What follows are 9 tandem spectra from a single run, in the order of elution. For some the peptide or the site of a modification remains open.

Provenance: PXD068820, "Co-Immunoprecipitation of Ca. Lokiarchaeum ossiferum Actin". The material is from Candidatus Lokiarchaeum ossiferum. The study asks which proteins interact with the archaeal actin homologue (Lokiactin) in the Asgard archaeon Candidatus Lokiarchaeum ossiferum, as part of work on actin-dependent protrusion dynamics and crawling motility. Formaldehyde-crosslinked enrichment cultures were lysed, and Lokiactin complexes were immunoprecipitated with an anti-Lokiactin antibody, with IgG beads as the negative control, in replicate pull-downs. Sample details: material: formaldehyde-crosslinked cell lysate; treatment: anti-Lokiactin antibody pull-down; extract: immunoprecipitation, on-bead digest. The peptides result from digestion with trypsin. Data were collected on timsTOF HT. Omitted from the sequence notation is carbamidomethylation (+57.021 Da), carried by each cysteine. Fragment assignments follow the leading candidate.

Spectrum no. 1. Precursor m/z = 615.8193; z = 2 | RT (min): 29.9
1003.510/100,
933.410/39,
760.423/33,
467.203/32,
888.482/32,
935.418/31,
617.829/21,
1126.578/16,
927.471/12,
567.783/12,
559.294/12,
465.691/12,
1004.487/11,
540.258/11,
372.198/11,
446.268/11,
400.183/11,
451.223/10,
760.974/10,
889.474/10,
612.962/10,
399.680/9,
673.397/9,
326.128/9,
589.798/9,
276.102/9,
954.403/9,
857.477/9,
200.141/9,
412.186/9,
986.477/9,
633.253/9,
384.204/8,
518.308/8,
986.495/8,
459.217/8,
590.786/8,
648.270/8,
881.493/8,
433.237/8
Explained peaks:
  673.397 y6
  760.423 y7
  888.482 y8
  1003.510 y9
  372.198 y7-NH3²⁺
  986.477 y9-NH3
  200.141 a2
Proposed sequence: NLDQSQVDALK - 0.98
Explained intensity: 33%
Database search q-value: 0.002
Protein match: Lysine--tRNA ligase (lysS, A0ABY6HSF0)
Order not shown by the fragments: N1-L2, Q6-K11

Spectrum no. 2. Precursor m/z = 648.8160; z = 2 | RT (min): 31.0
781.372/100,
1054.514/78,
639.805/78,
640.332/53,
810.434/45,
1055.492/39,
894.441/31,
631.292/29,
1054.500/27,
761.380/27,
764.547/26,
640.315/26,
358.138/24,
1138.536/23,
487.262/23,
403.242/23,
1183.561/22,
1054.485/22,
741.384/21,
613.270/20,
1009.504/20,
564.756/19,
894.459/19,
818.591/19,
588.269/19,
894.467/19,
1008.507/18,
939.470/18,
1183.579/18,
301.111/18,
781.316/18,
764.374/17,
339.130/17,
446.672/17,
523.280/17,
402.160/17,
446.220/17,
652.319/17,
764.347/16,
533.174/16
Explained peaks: none
Proposed sequence: unassigned

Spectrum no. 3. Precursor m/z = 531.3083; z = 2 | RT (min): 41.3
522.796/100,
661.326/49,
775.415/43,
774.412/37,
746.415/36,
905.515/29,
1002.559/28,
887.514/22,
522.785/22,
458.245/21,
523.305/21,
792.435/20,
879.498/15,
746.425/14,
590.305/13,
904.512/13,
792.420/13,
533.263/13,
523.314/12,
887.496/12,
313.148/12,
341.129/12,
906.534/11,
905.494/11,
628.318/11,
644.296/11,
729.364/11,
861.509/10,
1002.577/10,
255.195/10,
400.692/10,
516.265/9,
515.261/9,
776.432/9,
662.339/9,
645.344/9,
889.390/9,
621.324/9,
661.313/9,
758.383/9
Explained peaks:
  792.420 y6
  905.515 y7
  661.326 b5
  774.412 b6
  887.496 b7
  515.261 b4-NH3
  644.296 b5-NH3
  746.415 a6
  522.796 prec-NH3²⁺
Proposed sequence: RIFDELIR - 0.95
Explained intensity: 40%
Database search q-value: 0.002
Protein match: Transcription regulator TrmB N-terminal domain-containing protein (NEF87_001274, A0ABY6HQY6)
Order not shown by the fragments: F3-E5

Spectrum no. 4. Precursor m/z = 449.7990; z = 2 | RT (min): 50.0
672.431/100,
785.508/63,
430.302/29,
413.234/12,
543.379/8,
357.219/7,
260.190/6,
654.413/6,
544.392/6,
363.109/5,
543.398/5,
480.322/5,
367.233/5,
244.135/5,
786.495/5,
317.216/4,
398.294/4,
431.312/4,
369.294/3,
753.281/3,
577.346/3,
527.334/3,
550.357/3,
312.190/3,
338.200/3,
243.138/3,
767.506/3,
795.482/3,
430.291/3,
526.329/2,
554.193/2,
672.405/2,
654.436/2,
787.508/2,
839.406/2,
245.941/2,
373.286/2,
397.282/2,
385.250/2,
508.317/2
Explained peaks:
  260.190 y2
  317.216 y3
  430.302 y4
  543.379 y5
  672.431 y6
  785.508 y7
  654.413 y6-H2O
  767.506 y7-H2O
  338.200 b3-H2O
  397.282 internal-ILGI
  413.234 internal-EILG
Proposed sequence: IIEILGIK - 0.95
Explained intensity: 70%
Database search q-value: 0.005
Protein match: ABM domain-containing protein (NEF87_003353, A0ABY6HU72)
Order not shown by the fragments: I7-K8

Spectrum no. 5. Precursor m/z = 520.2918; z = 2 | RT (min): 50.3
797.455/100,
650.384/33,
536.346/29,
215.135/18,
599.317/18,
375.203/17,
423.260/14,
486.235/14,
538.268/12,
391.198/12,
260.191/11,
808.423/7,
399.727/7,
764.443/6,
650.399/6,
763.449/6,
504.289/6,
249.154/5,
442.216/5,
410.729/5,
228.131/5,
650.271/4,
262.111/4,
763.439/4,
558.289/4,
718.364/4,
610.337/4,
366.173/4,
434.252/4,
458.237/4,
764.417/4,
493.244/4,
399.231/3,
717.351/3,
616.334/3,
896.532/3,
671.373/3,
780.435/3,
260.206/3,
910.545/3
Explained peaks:
  423.260 y3
  536.346 y4
  650.384 y5
  797.455 y6
  399.231 y6²⁺
  910.545 y7
  780.435 y6-NH3
  486.235 b4-H2O
  599.317 b5-H2O
  215.135 a2
  375.203 internal-IFN
  391.198 internal-NLY
  538.268 internal-FNLY
Proposed sequence: EIFNLYLK - 0.95
Explained intensity: 68%
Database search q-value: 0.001
Protein match: Uncharacterized protein (NEF87_005119, A0ABY6HZ82)
Order not shown by the fragments: Y6-K8

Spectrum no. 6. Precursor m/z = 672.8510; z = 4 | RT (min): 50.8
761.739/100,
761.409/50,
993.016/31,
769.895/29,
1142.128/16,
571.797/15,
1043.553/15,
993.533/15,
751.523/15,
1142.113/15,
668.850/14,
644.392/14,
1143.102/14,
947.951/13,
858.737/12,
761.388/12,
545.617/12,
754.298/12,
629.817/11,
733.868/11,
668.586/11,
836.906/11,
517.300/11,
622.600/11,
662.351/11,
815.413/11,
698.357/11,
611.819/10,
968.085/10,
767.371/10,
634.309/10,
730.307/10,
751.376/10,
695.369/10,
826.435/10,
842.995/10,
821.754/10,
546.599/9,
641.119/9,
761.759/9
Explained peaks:
  769.895 y13²⁺
  826.435 y14²⁺
  993.016 y16²⁺
  662.351 y16³⁺
  695.369 y17³⁺
  761.409 y19³⁺
  761.388 y13-NH3²⁺
  668.586 prec-NH3⁴⁺
  761.739 y19³⁺ 13C
Proposed sequence: TTGFPTVFWLDENRAHDAELIKK - 0.60

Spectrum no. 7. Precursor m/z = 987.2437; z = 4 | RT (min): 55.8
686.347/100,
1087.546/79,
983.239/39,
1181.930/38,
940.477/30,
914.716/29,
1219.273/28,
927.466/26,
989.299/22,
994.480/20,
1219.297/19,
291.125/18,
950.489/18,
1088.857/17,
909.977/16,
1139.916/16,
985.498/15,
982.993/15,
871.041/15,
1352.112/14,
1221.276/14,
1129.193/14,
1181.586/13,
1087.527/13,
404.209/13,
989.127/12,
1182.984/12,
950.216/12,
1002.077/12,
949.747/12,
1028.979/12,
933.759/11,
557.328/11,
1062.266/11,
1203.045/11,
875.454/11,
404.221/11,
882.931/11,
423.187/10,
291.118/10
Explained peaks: none
Proposed sequence: not identified

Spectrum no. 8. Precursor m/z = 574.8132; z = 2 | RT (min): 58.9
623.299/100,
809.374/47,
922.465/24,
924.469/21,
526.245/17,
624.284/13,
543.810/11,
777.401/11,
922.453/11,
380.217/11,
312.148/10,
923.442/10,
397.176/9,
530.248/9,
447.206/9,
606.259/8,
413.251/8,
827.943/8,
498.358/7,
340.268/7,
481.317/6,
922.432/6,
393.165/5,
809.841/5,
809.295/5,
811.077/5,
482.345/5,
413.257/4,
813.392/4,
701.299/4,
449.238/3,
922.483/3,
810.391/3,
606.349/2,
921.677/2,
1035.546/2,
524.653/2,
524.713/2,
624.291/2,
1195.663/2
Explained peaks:
  526.245 y4
  623.299 y5
  312.148 y5²⁺
  809.374 y6
  922.465 y7
  1035.546 y8
  606.259 y5-NH3
  413.257 internal-LLW
  447.206 internal-WPY
Proposed sequence: LLLWPYMGR - 0.90
Explained intensity: 52%
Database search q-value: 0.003
Protein match: Phosphoglucosamine mutase (NEF87_000719, A0ABY6HPE6)
Order not shown by the fragments: Y6-R9

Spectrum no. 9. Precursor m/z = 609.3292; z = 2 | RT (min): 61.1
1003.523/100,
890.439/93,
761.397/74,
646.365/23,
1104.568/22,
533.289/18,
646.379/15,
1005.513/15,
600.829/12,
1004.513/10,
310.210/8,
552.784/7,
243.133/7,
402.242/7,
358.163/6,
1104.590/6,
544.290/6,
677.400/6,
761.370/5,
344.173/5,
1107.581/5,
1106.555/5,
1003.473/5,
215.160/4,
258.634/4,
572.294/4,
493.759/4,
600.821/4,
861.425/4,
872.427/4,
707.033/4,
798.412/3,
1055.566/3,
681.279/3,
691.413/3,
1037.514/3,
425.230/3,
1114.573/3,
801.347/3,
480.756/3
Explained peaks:
  402.242 y3
  533.289 y4
  646.365 y5
  761.397 y6
  890.439 y7
  1003.523 y8
  1104.568 y9
  552.784 y9²⁺
  572.294 b5
  872.427 y7-H2O
  493.759 y8-NH3²⁺
  310.210 b3-H2O
  798.412 b7-H2O
  600.821 prec-NH3²⁺
  243.133 internal-LE
  358.163 internal-LED
Proposed sequence: ITLEDLMNLR - 0.99
Explained intensity: 74%
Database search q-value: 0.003
Protein match: 7,8-dihydro-6-hydroxymethylpterin dimethyltransferase (NEF87_003027, A0ABY6HT98)
Order not shown by the fragments: N8-R10